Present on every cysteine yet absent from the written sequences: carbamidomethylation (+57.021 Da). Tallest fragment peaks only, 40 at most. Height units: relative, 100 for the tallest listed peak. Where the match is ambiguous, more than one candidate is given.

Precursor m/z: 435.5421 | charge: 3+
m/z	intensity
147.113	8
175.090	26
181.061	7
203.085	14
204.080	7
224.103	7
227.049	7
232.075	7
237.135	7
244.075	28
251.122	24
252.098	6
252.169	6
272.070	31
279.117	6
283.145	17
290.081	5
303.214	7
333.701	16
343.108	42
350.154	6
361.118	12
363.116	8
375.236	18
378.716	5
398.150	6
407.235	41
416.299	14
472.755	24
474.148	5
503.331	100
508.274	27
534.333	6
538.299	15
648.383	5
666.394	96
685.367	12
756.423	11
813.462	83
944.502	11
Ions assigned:
147.113: y1
175.090: int AM-CO
203.085: int AM
204.080: int CA-CO
232.075: int CA
251.122: int MF-CO
252.169: y4++
272.070: b2-H2O
279.117: int MF
290.081: b2
303.214: y2
333.701: y5++
343.108: b3-H2O
350.154: int AMF
361.118: b3
363.116: int CAM
407.235: y6++
416.299: y3
472.755: y7++
474.148: b4-H2O
503.331: y4
508.274: y8++
648.383: y5-H2O
666.394: y5
813.462: y6
944.502: y7
Peptide call: ECAMFYSIRK [99%]
Formula: C57H89N15O16S2; Intensity explained: 80%; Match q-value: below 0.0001; Observed mass: 1303.604 Da; Order taken from the database: E1-C2

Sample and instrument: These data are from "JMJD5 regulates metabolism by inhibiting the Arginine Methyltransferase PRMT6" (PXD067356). The study's record names Homo sapiens and Mus musculus. Experimental condition: genotype: JMJD5 catalytically dead mutant. Enzyme: trypsin. Fragmentation was carried out by HCD, with Orbitrap Fusion Lumos as the instrument.